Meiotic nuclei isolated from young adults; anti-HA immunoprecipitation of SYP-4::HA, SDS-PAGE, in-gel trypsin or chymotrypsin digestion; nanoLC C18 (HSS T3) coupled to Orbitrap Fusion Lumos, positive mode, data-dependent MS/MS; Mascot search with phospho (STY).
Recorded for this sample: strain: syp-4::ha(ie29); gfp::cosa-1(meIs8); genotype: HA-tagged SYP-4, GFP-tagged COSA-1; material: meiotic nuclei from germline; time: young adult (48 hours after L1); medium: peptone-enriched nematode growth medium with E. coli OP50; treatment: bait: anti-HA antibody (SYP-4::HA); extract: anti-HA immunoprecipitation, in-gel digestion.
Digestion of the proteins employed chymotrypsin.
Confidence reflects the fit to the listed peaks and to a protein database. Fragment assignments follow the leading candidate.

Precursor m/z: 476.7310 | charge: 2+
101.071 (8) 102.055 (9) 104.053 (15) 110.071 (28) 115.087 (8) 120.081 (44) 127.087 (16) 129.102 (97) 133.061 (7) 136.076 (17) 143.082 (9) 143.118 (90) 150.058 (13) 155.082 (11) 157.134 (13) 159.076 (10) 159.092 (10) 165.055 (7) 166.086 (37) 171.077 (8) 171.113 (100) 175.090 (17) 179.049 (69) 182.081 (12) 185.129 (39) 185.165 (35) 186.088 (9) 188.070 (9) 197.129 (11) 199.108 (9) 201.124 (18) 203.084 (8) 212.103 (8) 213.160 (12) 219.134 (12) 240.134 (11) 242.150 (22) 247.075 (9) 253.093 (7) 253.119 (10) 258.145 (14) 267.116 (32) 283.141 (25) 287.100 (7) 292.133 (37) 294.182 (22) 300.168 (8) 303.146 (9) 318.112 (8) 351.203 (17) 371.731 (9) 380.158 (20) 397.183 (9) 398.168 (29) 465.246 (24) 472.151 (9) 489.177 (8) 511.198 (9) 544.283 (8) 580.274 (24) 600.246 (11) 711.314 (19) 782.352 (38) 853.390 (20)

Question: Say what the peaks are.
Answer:
ion	m/z
y1	166.09
y2	294.18
y3	351.20
y4	465.25
y5	580.27
y6	711.31
y7	782.35
y8	853.39
b2	171.11
b3	242.15
a2	143.12
internal-DNG	287.10
internal-NGK	300.17
internal-AMD	318.11
M immonium	104.05
F immonium	120.08

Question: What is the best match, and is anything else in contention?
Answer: {"VAAMDNGKF": "99%"}

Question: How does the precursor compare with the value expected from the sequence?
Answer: The error is -1.0 ppm relative to the theoretical m/z of 476.7315.

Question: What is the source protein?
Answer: Protein FRG1 homolog (frg-1, O18282), residues 81 to 89.